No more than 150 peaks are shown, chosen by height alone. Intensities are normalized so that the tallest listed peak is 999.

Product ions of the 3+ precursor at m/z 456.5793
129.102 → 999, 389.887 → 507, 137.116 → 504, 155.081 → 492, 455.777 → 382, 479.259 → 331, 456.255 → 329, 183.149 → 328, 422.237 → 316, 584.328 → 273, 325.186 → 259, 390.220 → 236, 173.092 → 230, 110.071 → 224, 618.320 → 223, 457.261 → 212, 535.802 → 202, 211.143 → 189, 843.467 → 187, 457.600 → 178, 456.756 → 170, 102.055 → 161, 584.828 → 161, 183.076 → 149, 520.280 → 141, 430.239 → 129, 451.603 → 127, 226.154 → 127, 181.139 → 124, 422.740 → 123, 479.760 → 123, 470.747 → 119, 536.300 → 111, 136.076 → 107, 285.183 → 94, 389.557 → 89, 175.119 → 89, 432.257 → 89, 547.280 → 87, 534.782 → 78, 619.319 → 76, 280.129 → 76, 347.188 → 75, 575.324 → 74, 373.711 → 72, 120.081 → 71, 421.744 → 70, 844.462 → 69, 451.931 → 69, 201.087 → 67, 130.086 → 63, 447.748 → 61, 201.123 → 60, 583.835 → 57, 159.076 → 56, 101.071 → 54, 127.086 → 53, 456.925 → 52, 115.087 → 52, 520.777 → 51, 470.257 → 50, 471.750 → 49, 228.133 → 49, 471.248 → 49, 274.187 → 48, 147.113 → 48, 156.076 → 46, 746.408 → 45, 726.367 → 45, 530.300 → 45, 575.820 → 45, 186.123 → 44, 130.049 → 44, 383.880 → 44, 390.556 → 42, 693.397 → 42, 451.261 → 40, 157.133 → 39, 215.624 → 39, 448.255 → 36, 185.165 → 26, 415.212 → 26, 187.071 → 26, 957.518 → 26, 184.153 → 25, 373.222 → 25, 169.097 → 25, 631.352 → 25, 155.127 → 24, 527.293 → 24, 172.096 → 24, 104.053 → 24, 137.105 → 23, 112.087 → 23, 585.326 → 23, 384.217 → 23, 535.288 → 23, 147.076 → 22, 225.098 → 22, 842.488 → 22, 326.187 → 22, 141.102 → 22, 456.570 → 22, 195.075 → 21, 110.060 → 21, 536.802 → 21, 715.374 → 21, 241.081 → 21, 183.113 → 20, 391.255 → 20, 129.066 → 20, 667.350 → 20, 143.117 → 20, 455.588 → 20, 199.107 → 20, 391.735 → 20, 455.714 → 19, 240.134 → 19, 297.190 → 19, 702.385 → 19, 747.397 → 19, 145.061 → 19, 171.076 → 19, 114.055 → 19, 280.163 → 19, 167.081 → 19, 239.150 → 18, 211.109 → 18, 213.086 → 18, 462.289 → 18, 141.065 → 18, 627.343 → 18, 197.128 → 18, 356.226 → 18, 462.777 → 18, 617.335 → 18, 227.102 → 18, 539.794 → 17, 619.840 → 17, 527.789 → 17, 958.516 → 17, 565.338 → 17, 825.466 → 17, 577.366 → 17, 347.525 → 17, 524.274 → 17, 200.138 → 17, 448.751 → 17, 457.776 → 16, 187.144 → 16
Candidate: EAPLNPKAN(+0.98)REK
Estimated probability: 0.99
Mods: deamidation on N9
Calculated monoisotopic mass: 1366.7205 Da
Error: -3.2 ppm
Share of listed intensity explained: 46%
Precursor neutral mass: 1366.716 Da
Residues the ladder does not order: R10-E11
What each peak is: 102.055 -> a1+ | 112.087 -> imm(R-NH3) | 129.102 -> y1-H2O+ | 130.086 -> y1-NH3+ | 147.113 -> y1+ | 173.092 -> a2+ | 183.076 -> b2-H2O+ | 201.087 -> b2+ | 280.129 -> b3-H2O+ | 297.190 -> int(PKA) | 325.186 -> int(PLN) | 326.187 -> int(PLN) M+1 | 373.711 -> y6++ | 389.887 -> y10+++ | 390.220 -> y10+++ M+1 | 390.556 -> y10+++ M+2 | 422.237 -> y7++ | 422.740 -> y7++ M+1 | 432.257 -> y3+ | 470.257 -> y8-H2O++ | 470.747 -> y8-NH3++ | 471.248 -> y8-NH3++ M+1 | 471.750 -> y8-NH3++ M+2 | 479.259 -> y8++ | 479.760 -> y8++ M+1 | 527.293 -> y9-NH3++ | 535.802 -> y9++ | 536.300 -> y9++ M+1 | 536.802 -> y9++ M+2 | 547.280 -> y4+ | 575.324 -> y10-H2O++ | 584.328 -> y10++ | 584.828 -> y10++ M+1 | 585.326 -> y10++ M+2 | 618.320 -> y5+ | 619.319 -> y5+ M+1 | 619.840 -> y11++ | 746.408 -> y6+ | 843.467 -> y7+ | 957.518 -> y8+ | 958.516 -> y8+ M+1

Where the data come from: Species sampled: Homo sapiens. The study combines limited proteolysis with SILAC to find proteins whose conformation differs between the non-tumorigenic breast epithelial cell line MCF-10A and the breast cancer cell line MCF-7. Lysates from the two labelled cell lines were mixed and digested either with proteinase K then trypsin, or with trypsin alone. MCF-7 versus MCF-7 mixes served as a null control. Sample details: material: cell lysate; method: SILAC, Q Exactive; silac pair: MCF-10A vs MCF-7. The fragmentation method was HCD.